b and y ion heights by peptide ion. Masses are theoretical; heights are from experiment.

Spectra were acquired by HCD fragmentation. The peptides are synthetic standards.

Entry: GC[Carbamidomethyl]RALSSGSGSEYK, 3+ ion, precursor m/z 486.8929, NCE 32
147.113;22 "y1",187.584;3 "b3^2",218.059;3 "b2",223.102;4 "b4^2",263.629;2 "y4^2",279.644;7 "b5^2"
310.176;73 "y2",323.160;8 "b6^2",335.656;9 "y6^2",366.677;3 "b7^2",374.160;32 "b3",439.219;11 "y3"
445.198;56 "b4",526.251;28 "y4",558.282;71 "b5",583.272;88 "y5",621.310;3 "y12^2",645.314;55 "b6"
670.304;64 "y6",727.326;100 "y7",732.346;19 "b7",789.367;21 "b8",814.358;55 "y8",901.390;39 "y9"

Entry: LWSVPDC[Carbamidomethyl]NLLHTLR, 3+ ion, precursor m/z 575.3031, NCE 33
175.119;6 "y1",288.203;4 "y2",300.171;20 "b2",387.203;5 "b3",389.251;9 "y3",513.779;11 "y8^2"
526.310;17 "y4",571.293;6 "y9^2",619.819;100 "y10^2",639.394;13 "y5",669.353;5 "y11^2",712.869;3 "y12^2"
752.478;4 "y6",866.521;4 "y7",1026.551;6 "y8",1141.578;6 "y9",1238.631;13 "y10"

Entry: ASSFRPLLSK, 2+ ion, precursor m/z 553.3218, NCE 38
147.113;73 "y1",159.076;24 "b2",234.145;100 "y2",246.108;2 "b3",275.143;2 "b5^2",323.669;10 "b6^2"
347.229;15 "y3",380.211;3 "b7^2",393.177;2 "b4",430.771;2 "y7^2",436.753;2 "b8^2",460.313;2 "y4"
474.287;8 "y8^2",517.803;21 "y9^2",549.278;51 "b5",557.366;20 "y5",646.331;8 "b6",713.467;10 "y6"
759.415;87 "b7",860.535;23 "y7",872.499;62 "b8",947.567;55 "y8",959.531;25 "b9",1034.599;29 "y9"

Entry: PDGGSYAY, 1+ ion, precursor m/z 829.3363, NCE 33
182.081;8 "y1",213.087;73 "b2",253.118;21 "y2",270.108;69 "b3",327.130;100 "b4",414.162;84 "b5"
416.182;7 "y3",577.225;39 "b6",617.257;2 "y6",648.262;27 "b7"

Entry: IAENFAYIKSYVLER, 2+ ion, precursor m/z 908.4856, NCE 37
175.119;49 "y1",185.128;42 "b2",304.162;9 "y2",314.171;16 "b3",417.246;13 "y3",428.214;10 "b4"
447.756;2 "y7^2",504.298;1 "y8^2",516.314;15 "y4",575.282;10 "b5",585.830;4 "y9^2",621.348;7 "y10^2"
646.320;4 "b6",679.377;21 "y5",694.882;4 "y11^2",751.904;5 "y12^2",766.409;83 "y6",809.383;2 "b7"
816.425;5 "y13^2",851.944;6 "y14^2",894.504;100 "y7",1007.588;80 "y8",1170.652;87 "y9",1241.689;82 "y10"
1388.757;20 "y11",1502.800;9 "y12",1631.843;3 "y13"

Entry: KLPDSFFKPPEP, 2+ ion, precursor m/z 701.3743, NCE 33
116.071;27 "y1",242.186;13 "b2",342.166;12 "y3",439.219;100 "y4",482.269;2 "b8^2",567.314;11 "y5"
580.785;19 "y10^2",637.327;4 "y11^2",643.843;3 "b11^2",714.382;9 "y6",835.435;5 "b7",861.451;4 "y7"
948.483;13 "y8",963.530;5 "b8",1063.510;7 "y9",1160.562;14 "y10"

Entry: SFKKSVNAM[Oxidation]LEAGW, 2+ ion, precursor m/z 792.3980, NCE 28
205.097;86 "y1",235.108;23 "b2",262.119;94 "y2",333.156;40 "y3",363.203;7 "b3",431.743;5 "b8^2"
462.198;23 "y4",491.298;17 "b4",505.260;30 "b9^2",561.802;26 "b10^2",575.282;17 "y5",578.330;14 "b5"
626.324;100 "b11^2",661.842;87 "b12^2",675.348;19 "y12^2",677.398;25 "b6",690.353;60 "b13^2",722.318;8 "y6"
791.441;21 "b7",793.355;5 "y7",862.478;31 "b8",907.398;8 "y8",1009.514;31 "b9",1093.498;7 "y10"
1122.598;25 "b10",1221.593;12 "y11",1251.640;38 "b11",1322.677;17 "b12",1349.688;6 "y12",1379.699;17 "b13"

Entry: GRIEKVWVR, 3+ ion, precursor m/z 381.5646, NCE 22
175.119;6 "y1",214.130;3 "b2",230.637;4 "y3^2",274.187;16 "y2",280.171;20 "y4^2",292.679;4 "b5^2"
327.214;4 "b3",342.214;40 "b6^2",344.219;6 "y5^2",435.253;4 "b7^2",456.257;26 "b4",460.267;100 "y3"
465.282;2 "y7^2",484.787;2 "b8^2",559.335;25 "y4",584.352;54 "b5",683.420;4 "b6",687.430;1 "y5"

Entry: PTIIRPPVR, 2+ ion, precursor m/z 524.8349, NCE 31
175.119;100 "y1",199.108;34 "b2",312.192;10 "b3",369.243;4 "y6^2",425.276;4 "b4",425.785;6 "y7^2"
468.293;52 "y4",476.309;10 "y8^2",581.377;27 "b5",850.562;5 "y7",874.551;49 "b8",951.610;5 "y8"

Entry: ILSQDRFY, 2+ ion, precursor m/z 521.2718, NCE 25
182.081;6 "y1",227.175;51 "b2",314.207;4 "b3",329.150;2 "y2",408.188;9 "y6^2",430.735;2 "b7^2"
464.730;7 "y7^2",485.251;3 "y3",600.278;8 "y4",713.394;1 "b6",728.336;8 "y5",815.368;100 "y6"
860.462;3 "b7",928.452;16 "y7"